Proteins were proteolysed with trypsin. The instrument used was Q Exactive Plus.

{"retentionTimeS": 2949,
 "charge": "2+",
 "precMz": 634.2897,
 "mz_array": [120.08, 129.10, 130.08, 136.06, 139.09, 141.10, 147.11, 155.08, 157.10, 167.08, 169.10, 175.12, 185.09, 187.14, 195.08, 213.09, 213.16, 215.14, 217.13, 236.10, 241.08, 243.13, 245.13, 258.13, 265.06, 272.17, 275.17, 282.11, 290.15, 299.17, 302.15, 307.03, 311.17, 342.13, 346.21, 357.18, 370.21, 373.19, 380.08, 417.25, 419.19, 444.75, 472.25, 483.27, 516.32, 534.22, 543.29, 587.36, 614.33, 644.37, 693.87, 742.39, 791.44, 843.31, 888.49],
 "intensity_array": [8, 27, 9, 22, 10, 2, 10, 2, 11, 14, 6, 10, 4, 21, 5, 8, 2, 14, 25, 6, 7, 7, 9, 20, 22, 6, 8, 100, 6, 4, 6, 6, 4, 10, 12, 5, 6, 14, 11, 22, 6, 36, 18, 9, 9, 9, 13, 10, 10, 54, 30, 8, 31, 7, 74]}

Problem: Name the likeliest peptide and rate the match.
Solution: S[Phospho]PDPFGAVAAQK 99%

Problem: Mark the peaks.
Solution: immonium F = 120.08; y1-H2O = 129.10; y1 = 147.11; b2-H3PO4 = 167.08; internal-PD-CO = 185.09; internal-PD = 213.09; internal-PF-CO = 217.13; internal-PF = 245.13; b2 = 265.06; y2 = 275.17; b3-H3PO4 = 282.11; internal-GAVA = 299.17; internal-PFG = 302.15; y3 = 346.21; internal-VAAQ = 370.21; internal-PFGA = 373.19; b3 = 380.08; y4 = 417.25; y9(2+) = 444.75; internal-PFGAV = 472.25; y5 = 516.32; internal-PFGAVA = 543.29; y6 = 587.36; y7 = 644.37; y8 = 791.44; y9 = 888.49

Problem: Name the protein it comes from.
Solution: TSC22 domain family protein 4 (TSC22D4, Q9Y3Q8), residues 279 to 290.

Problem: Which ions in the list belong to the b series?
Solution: b2 and b3.

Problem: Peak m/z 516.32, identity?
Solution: mz=516.32; ion=y5; description=the last 5 residues (VAAQK), charge 1+

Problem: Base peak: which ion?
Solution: The peak at m/z 282.11 belongs to b3-H3PO4, i.e. the first 3 residues (SPD), charge 1+ after loss of phosphoric acid.